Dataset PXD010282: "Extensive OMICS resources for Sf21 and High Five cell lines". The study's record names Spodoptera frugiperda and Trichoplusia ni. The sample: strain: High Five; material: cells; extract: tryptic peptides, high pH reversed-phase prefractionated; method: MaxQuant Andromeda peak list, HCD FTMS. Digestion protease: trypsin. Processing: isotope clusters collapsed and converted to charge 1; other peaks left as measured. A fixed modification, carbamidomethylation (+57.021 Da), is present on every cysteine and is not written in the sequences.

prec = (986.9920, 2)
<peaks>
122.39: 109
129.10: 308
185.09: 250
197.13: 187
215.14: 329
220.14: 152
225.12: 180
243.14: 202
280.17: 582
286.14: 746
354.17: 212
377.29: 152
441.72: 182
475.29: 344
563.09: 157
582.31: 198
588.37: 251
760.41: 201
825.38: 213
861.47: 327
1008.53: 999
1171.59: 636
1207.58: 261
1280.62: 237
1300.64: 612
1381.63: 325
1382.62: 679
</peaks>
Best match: ELESTLEYFTGDLSQIK - almost certain, 99%
Modifications: none
Error: +0.9 ppm
Intensity explained: 59%
Backbone bonds with an ion: 8 of 16
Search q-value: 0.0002
Residues whose order the peaks leave open: E1-L2, E3-L6, G11-D12, S14-K17
Fragment ions: y4 (475.29), y5 (588.37), y7 (760.41), y8 (861.47), y9 (1008.53), y10 (1171.59), y11 (1300.64), b2 (243.14), y1-H2O (129.10), b2-H2O (225.12), b3-H2O (354.17), a2 (215.14), int(GDL) (286.14)